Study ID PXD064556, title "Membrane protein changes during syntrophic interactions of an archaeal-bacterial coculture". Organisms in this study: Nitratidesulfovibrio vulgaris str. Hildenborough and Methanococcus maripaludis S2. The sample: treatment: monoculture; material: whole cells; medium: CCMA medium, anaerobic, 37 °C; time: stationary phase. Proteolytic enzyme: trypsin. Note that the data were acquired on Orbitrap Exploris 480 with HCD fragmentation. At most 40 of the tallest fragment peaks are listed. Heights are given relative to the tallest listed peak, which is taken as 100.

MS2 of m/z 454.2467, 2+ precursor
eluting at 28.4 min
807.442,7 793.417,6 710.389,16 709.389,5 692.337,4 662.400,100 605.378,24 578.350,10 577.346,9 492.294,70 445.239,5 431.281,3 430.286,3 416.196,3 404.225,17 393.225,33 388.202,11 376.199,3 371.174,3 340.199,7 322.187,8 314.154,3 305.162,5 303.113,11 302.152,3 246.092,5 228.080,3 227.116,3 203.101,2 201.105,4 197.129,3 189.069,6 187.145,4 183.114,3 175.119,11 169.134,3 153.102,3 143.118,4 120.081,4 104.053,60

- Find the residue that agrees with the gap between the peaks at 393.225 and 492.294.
  Gap: 99.069 | Match: valine (V) | Residue mass: 99.068

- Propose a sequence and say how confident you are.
  GGMGLVAFR, 0.99

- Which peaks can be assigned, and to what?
  104.05 immonium M, 120.08 immonium F, 175.12 y1, 189.07 int(GM), 228.08 b3-H2O, 246.09 b3, 302.15 int(MGL), 303.11 b4, 305.16 y2-NH3, 322.19 y2, 376.20 y3-NH3, 388.20 a5, 393.23 y3, 416.20 b5, 445.24 prec-H2O^2+, 492.29 y4, 605.38 y5, 662.40 y6